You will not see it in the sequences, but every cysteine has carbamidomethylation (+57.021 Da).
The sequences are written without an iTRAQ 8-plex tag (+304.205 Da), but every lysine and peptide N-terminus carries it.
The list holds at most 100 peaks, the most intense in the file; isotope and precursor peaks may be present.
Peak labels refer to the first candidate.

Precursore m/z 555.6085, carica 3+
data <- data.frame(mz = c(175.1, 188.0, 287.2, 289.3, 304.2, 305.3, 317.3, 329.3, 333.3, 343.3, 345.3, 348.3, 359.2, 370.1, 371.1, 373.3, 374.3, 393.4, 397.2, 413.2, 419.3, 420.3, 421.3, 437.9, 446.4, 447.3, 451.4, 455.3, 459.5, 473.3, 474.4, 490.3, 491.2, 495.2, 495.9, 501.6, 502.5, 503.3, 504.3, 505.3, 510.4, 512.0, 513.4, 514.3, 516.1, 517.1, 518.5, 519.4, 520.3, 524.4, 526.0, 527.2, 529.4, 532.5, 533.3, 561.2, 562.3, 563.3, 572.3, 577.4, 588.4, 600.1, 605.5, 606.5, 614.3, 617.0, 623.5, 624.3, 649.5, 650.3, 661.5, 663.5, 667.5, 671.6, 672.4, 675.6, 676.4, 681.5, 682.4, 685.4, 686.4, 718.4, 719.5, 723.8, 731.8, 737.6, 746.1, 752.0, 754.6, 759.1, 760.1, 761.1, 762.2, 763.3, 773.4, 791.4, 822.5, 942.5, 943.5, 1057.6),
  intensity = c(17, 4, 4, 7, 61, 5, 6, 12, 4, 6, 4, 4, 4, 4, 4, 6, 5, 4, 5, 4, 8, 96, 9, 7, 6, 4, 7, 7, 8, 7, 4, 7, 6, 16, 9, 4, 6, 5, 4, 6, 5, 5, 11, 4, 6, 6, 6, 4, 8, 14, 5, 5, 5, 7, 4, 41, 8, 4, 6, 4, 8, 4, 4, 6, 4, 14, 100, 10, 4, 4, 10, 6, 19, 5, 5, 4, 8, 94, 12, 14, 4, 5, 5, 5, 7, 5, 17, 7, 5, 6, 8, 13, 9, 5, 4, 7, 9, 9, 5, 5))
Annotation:
175.1,y_1
304.2,y_2
420.3,b_1
421.3,b_1 M+1
490.3,y_4
495.2,b_6 2+
505.3,a_2
561.2,y_5
562.3,y_5 M+1
617.0,b_9 2+
623.5,y_11 2+
661.5,b_3
676.4,y_6
681.5,b_10 2+
718.4,b_4
746.1,b_11 2+
791.4,y_7
Match: DLQGRDDAGEER (confident)
Intensity explained: 50% | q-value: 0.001

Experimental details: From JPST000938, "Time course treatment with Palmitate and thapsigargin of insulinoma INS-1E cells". The sample comes from Rattus rattus. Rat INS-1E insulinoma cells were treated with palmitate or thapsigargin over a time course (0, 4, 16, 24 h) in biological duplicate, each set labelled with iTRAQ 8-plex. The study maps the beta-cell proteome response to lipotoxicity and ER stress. Sample details: material: INS-1E insulinoma cells; strain: INS-1E. Proteins were digested with trypsin. Which instrument and fragmentation? LTQ Orbitrap Velos and CID. Low-resolution MS/MS; allow 0.5 m/z on fragment masses.